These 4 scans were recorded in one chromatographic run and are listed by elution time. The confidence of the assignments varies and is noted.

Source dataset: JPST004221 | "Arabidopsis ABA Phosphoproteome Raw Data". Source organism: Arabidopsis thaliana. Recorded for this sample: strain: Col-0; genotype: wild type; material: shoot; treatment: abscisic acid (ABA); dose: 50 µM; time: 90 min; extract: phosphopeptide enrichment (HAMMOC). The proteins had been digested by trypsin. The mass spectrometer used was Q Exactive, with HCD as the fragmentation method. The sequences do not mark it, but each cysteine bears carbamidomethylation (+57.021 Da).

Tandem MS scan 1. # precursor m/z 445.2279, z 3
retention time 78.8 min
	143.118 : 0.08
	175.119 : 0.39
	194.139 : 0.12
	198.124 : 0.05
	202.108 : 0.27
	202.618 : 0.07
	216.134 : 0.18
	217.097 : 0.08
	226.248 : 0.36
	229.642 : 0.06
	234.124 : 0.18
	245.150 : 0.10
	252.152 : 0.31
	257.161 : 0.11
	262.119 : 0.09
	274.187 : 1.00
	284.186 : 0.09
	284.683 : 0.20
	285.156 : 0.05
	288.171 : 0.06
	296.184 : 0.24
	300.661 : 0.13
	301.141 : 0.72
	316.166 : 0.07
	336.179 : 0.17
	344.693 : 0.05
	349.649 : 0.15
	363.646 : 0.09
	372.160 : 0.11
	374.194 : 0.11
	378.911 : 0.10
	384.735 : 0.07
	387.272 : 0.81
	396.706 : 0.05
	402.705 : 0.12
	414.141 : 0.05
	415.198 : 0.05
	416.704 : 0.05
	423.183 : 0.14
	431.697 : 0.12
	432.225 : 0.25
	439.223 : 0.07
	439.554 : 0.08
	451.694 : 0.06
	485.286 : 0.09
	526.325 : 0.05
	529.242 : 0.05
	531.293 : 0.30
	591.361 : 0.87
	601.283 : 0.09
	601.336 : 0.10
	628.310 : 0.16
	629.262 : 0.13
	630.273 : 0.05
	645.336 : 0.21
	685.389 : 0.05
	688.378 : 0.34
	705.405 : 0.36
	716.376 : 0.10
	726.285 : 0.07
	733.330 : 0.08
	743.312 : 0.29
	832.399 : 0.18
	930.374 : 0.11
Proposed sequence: SKS[+79.9663]FVNFGLVR
ID confidence: leaning, 75%
Other candidates: S[+79.9663]KSFVNFGLVR [doubtful, 20%]
Peak assignments (top candidate):
	143.118 : 0.08 none
	175.119 : 0.39 y_1
	194.139 : 0.12 y_3++
	198.124 : 0.05 b_2-H2O
	202.108 : 0.27 none
	202.618 : 0.07 none
	216.134 : 0.18 b_2
	217.097 : 0.08 none
	226.248 : 0.36 none
	229.642 : 0.06 none
	234.124 : 0.18 NF-CO internal
	245.150 : 0.10 none
	252.152 : 0.31 none
	257.161 : 0.11 y_2-NH3
	262.119 : 0.09 NF internal
	274.187 : 1.00 y_2
	284.186 : 0.09 none
	284.683 : 0.20 none
	285.156 : 0.05 b_3-H3PO4
	288.171 : 0.06 none
	296.184 : 0.24 y_5++
	300.661 : 0.13 none
	301.141 : 0.72 none
	316.166 : 0.07 none
	336.179 : 0.17 none
	344.693 : 0.05 y_6-NH3++
	349.649 : 0.15 none
	363.646 : 0.09 b_6-NH3++
	372.160 : 0.11 b_6++
	374.194 : 0.11 none
	378.911 : 0.10 none
	384.735 : 0.07 none
	387.272 : 0.81 y_3
	396.706 : 0.05 b_7-H3PO4++
	402.705 : 0.12 none
	414.141 : 0.05 S[+79.9663]FV internal
	415.198 : 0.05 none
	416.704 : 0.05 none
	423.183 : 0.14 none
	431.697 : 0.12 none
	432.225 : 0.25 b_4-H3PO4
	439.223 : 0.07 parent-H2O+++
	439.554 : 0.08 parent-NH3+++
	451.694 : 0.06 none
	485.286 : 0.09 none
	526.325 : 0.05 none
	529.242 : 0.05 none
	531.293 : 0.30 b_5-H3PO4
	591.361 : 0.87 y_5
	601.283 : 0.09 none
	601.336 : 0.10 none
	628.310 : 0.16 none
	629.262 : 0.13 none
	630.273 : 0.05 none
	645.336 : 0.21 b_6-H3PO4
	685.389 : 0.05 none
	688.378 : 0.34 y_6-NH3
	705.405 : 0.36 y_6
	716.376 : 0.10 none
	726.285 : 0.07 b_6-NH3
	733.330 : 0.08 none
	743.312 : 0.29 b_6
	832.399 : 0.18 none
	930.374 : 0.11 b_8-NH3

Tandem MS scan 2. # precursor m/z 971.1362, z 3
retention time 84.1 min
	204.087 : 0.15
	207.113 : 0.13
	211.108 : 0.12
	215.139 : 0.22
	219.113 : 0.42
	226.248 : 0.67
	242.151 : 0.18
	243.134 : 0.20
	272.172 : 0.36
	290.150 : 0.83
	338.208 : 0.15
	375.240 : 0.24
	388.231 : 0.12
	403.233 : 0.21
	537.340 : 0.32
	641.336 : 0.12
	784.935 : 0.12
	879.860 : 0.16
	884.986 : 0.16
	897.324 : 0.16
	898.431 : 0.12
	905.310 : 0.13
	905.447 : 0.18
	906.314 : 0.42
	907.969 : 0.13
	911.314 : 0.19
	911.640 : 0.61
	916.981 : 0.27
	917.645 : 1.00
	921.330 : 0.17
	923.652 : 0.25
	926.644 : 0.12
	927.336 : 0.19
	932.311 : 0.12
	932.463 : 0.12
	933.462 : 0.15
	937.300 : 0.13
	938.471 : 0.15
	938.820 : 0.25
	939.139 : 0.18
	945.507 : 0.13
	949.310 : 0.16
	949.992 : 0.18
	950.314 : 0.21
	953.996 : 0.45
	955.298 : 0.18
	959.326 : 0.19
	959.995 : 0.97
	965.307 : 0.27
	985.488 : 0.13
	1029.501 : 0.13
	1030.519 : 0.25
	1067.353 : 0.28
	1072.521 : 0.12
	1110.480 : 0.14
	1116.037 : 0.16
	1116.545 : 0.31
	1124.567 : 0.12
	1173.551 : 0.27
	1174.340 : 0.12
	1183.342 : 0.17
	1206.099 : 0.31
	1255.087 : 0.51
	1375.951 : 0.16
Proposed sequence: FAAIYDSSS[+79.9663]PSHPLLSKPSTSALDSPR
ID confidence: tentative, 50%
Other candidates: FAAIYDSSSPS[+79.9663]HPLLSKPSTSALDSPR [doubtful, 20%]; FAAIYDSS[+79.9663]SPSHPLLSKPSTSALDSPR [doubtful, 10%]; FAAIYDSSSPSHPLLS[+79.9663]KPSTSALDSPR [doubtful, 5%]
Peak assignments (top candidate):
	204.087 : 0.15 none
	207.113 : 0.13 none
	211.108 : 0.12 none
	215.139 : 0.22 none
	219.113 : 0.42 b_2
	226.248 : 0.67 none
	242.151 : 0.18 none
	243.134 : 0.20 none
	272.172 : 0.36 y_2
	290.150 : 0.83 b_3
	338.208 : 0.15 none
	375.240 : 0.24 a_4
	388.231 : 0.12 none
	403.233 : 0.21 b_4
	537.340 : 0.32 none
	641.336 : 0.12 none
	784.935 : 0.12 y_15++
	879.860 : 0.16 none
	884.986 : 0.16 none
	897.324 : 0.16 none
	898.431 : 0.12 y_25+++
	905.310 : 0.13 none
	905.447 : 0.18 none
	906.314 : 0.42 none
	907.969 : 0.13 none
	911.314 : 0.19 none
	911.640 : 0.61 none
	916.981 : 0.27 none
	917.645 : 1.00 none
	921.330 : 0.17 none
	923.652 : 0.25 none
	926.644 : 0.12 none
	927.336 : 0.19 none
	932.311 : 0.12 none
	932.463 : 0.12 none
	933.462 : 0.15 y_9
	937.300 : 0.13 none
	938.471 : 0.15 parent-H3PO4+++
	938.820 : 0.25 none
	939.139 : 0.18 none
	945.507 : 0.13 y_18++
	949.310 : 0.16 none
	949.992 : 0.18 none
	950.314 : 0.21 none
	953.996 : 0.45 none
	955.298 : 0.18 none
	959.326 : 0.19 none
	959.995 : 0.97 none
	965.307 : 0.27 none
	985.488 : 0.13 none
	1029.501 : 0.13 none
	1030.519 : 0.25 y_10
	1067.353 : 0.28 none
	1072.521 : 0.12 y_20++
	1110.480 : 0.14 none
	1116.037 : 0.16 y_21++
	1116.545 : 0.31 y_21++ isotope
	1124.567 : 0.12 y_22-H3PO4++
	1173.551 : 0.27 y_22++
	1174.340 : 0.12 none
	1183.342 : 0.17 none
	1206.099 : 0.31 y_23-H3PO4++
	1255.087 : 0.51 y_23++
	1375.951 : 0.16 none

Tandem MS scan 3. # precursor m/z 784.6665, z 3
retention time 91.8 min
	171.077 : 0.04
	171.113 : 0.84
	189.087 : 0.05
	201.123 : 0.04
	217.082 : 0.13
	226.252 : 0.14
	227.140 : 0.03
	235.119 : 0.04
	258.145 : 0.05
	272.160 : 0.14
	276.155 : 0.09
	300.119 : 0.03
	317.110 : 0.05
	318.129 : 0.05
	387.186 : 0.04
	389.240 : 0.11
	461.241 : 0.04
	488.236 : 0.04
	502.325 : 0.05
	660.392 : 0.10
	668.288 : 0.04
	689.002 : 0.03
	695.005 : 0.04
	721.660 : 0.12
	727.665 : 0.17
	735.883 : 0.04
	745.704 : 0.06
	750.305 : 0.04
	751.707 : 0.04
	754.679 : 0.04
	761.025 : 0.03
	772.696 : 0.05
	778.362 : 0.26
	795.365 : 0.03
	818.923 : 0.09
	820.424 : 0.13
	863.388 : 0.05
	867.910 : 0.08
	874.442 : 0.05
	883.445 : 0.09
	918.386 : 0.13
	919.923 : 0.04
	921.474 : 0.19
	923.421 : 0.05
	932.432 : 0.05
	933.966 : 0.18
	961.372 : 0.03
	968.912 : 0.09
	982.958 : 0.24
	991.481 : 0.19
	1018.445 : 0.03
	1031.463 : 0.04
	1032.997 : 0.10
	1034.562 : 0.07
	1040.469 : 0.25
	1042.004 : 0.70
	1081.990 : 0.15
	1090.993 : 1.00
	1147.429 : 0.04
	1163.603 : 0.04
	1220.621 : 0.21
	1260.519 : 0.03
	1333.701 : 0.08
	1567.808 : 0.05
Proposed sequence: DSNVTPDDDVSGMRS[+79.9663]PSAFFK
ID confidence: doubtful, 35%
Other candidates: DSNVTPDDDVSGMRSPS[+79.9663]AFFK [doubtful, 15%]; DSNVTPDDDVS[+79.9663]GMRSPSAFFK [doubtful, 5%]
Peak assignments (top candidate):
	171.077 : 0.04 none
	171.113 : 0.84 none
	189.087 : 0.05 none
	201.123 : 0.04 none
	217.082 : 0.13 none
	226.252 : 0.14 none
	227.140 : 0.03 none
	235.119 : 0.04 none
	258.145 : 0.05 none
	272.160 : 0.14 none
	276.155 : 0.09 none
	300.119 : 0.03 none
	317.110 : 0.05 b_3
	318.129 : 0.05 none
	387.186 : 0.04 none
	389.240 : 0.11 none
	461.241 : 0.04 none
	488.236 : 0.04 none
	502.325 : 0.05 none
	660.392 : 0.10 none
	668.288 : 0.04 none
	689.002 : 0.03 none
	695.005 : 0.04 none
	721.660 : 0.12 none
	727.665 : 0.17 none
	735.883 : 0.04 none
	745.704 : 0.06 none
	750.305 : 0.04 none
	751.707 : 0.04 none
	754.679 : 0.04 none
	761.025 : 0.03 none
	772.696 : 0.05 none
	778.362 : 0.26 none
	795.365 : 0.03 none
	818.923 : 0.09 none
	820.424 : 0.13 none
	863.388 : 0.05 none
	867.910 : 0.08 none
	874.442 : 0.05 none
	883.445 : 0.09 none
	918.386 : 0.13 y_16++
	919.923 : 0.04 y_17-H3PO4++
	921.474 : 0.19 none
	923.421 : 0.05 none
	932.432 : 0.05 none
	933.966 : 0.18 none
	961.372 : 0.03 none
	968.912 : 0.09 y_17++
	982.958 : 0.24 none
	991.481 : 0.19 none
	1018.445 : 0.03 y_18++
	1031.463 : 0.04 none
	1032.997 : 0.10 none
	1034.562 : 0.07 none
	1040.469 : 0.25 none
	1042.004 : 0.70 none
	1081.990 : 0.15 none
	1090.993 : 1.00 none
	1147.429 : 0.04 none
	1163.603 : 0.04 none
	1220.621 : 0.21 none
	1260.519 : 0.03 none
	1333.701 : 0.08 none
	1567.808 : 0.05 none

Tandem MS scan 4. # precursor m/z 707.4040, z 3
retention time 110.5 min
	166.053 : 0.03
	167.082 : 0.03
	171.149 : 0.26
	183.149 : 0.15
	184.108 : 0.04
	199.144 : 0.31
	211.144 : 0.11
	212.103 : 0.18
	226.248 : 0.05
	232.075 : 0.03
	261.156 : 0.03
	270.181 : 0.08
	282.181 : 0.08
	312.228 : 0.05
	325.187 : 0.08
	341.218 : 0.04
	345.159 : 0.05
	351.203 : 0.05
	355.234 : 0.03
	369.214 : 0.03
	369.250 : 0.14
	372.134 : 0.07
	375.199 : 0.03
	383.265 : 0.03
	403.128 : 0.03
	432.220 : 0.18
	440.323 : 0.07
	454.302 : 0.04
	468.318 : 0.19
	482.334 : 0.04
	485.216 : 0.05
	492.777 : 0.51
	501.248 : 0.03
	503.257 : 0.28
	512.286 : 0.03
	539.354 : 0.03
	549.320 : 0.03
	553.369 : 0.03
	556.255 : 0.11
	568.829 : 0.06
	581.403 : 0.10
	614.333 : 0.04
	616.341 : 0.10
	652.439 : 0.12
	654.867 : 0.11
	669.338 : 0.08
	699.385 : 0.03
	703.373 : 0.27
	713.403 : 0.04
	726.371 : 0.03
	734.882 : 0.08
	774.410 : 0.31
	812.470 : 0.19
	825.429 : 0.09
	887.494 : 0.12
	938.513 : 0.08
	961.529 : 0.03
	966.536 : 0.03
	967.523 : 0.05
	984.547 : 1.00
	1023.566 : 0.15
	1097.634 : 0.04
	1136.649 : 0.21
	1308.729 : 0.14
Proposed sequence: VVLGVLACPNLPLASIAGNNK
ID confidence: confident, 99%
Chemical formula: C94H162N26O27S
Mass error: +3.7 ppm
Explained intensity: 87%
Bonds covered: 17 of 20
Peak assignments:
	166.053 : 0.03 none
	167.082 : 0.03 none
	171.149 : 0.26 a_2
	183.149 : 0.15 LP-CO internal
	184.108 : 0.04 PN-CO internal
	199.144 : 0.31 b_2
	211.144 : 0.11 LP internal
	212.103 : 0.18 PN internal
	226.248 : 0.05 none
	232.075 : 0.03 AC internal
	261.156 : 0.03 y_2
	270.181 : 0.08 VLG internal
	282.181 : 0.08 PLA internal
	312.228 : 0.05 b_3
	325.187 : 0.08 PNL internal
	341.218 : 0.04 GVLA internal
	345.159 : 0.05 LAC internal
	351.203 : 0.05 none
	355.234 : 0.03 none
	369.214 : 0.03 PLAS internal
	369.250 : 0.14 b_4
	372.134 : 0.07 CPN internal
	375.199 : 0.03 y_3
	383.265 : 0.03 LGVL internal
	403.128 : 0.03 none
	432.220 : 0.18 y_4
	440.323 : 0.07 a_5
	454.302 : 0.04 none
	468.318 : 0.19 b_5
	482.334 : 0.04 none
	485.216 : 0.05 CPNL internal
	492.777 : 0.51 y_10++
	501.248 : 0.03 none
	503.257 : 0.28 y_5
	512.286 : 0.03 none
	539.354 : 0.03 none
	549.320 : 0.03 y_11++
	553.369 : 0.03 none
	556.255 : 0.11 none
	568.829 : 0.06 none
	581.403 : 0.10 b_6
	614.333 : 0.04 none
	616.341 : 0.10 y_6
	652.439 : 0.12 b_7
	654.867 : 0.11 y_13++
	669.338 : 0.08 none
	699.385 : 0.03 none
	703.373 : 0.27 y_7
	713.403 : 0.04 none
	726.371 : 0.03 y_14-NH3++
	734.882 : 0.08 y_14++
	774.410 : 0.31 y_8
	812.470 : 0.19 b_8
	825.429 : 0.09 none
	887.494 : 0.12 y_9
	938.513 : 0.08 none
	961.529 : 0.03 y_19++
	966.536 : 0.03 y_10-H2O
	967.523 : 0.05 y_10-NH3
	984.547 : 1.00 y_10
	1023.566 : 0.15 b_10
	1097.634 : 0.04 y_11
	1136.649 : 0.21 b_11
	1308.729 : 0.14 y_13